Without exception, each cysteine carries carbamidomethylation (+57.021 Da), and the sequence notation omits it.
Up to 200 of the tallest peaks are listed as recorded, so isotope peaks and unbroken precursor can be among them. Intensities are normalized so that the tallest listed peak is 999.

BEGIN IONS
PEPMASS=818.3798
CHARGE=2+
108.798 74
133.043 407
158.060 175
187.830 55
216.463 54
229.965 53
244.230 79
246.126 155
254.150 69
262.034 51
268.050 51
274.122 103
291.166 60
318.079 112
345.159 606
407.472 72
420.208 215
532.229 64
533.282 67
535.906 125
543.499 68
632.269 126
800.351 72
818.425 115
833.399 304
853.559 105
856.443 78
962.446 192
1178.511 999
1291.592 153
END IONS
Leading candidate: LACLSEEGNEIESGK, probability 90%
Modified residues: only the fixed ones; Formula: C66H110N18O28S; Theoretical neutral mass: 1634.7458 Da; Precursor mass error: -0.4 ppm; Bonds covered: 6 of 14; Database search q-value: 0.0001; Neutral mass: 1634.745 Da; Residues whose order the peaks leave open: L1-C3, S5-E6, G8-I11, S13-K15
Matched peaks:
immonium C(cam) 133.043
int(CL-CO) 246.126
int(CL) 274.122
y3 291.166
b3 345.159
y4 420.208
y8 833.399
y9 962.446
y11 1178.511
y12 1291.592

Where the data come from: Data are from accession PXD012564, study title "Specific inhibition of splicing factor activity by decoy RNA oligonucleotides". The sample comes from Homo sapiens. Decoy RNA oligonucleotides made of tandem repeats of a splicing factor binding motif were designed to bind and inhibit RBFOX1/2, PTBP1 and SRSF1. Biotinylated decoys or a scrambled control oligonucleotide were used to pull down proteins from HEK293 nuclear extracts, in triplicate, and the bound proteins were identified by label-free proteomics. Experimental condition: strain: HEK293; material: nuclear extract; extract: biotinylated RNA oligonucleotide pull-down. Cleavage enzyme: trypsin. For these measurements the instrument was Q Exactive. These are deconvoluted peaks, so an ion of higher charge, the precursor included, can appear at its 1+ m/z.